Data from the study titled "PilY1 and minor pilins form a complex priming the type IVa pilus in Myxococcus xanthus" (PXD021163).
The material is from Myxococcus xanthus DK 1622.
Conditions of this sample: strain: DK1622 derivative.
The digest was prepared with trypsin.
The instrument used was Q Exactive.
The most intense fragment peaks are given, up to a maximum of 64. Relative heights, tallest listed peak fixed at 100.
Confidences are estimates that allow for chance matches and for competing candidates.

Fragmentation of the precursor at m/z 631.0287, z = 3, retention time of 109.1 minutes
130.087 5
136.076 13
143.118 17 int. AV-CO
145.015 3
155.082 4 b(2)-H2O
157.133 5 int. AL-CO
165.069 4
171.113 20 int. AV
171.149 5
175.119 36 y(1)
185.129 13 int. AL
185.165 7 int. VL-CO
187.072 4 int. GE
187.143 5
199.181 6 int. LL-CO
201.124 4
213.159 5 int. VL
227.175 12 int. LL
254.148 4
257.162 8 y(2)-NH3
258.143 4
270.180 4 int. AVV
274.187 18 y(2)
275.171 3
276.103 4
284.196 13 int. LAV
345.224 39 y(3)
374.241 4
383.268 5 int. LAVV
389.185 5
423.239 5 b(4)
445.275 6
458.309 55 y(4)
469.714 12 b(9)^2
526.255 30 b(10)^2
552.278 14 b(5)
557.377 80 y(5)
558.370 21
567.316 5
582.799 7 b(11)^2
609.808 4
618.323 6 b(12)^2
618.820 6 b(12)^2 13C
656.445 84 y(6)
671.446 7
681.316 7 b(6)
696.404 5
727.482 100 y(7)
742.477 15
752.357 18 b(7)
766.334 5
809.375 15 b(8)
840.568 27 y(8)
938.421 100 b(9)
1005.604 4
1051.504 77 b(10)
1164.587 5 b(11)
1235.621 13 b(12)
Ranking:
  TALHEEAGELLAVVLAVR 0.99
Modified residues: none
Formula: C84H143N23O26
Error: +3.6 ppm
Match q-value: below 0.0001
Protein's organism: Myxococcus xanthus
Order not shown by the fragments: T1-H4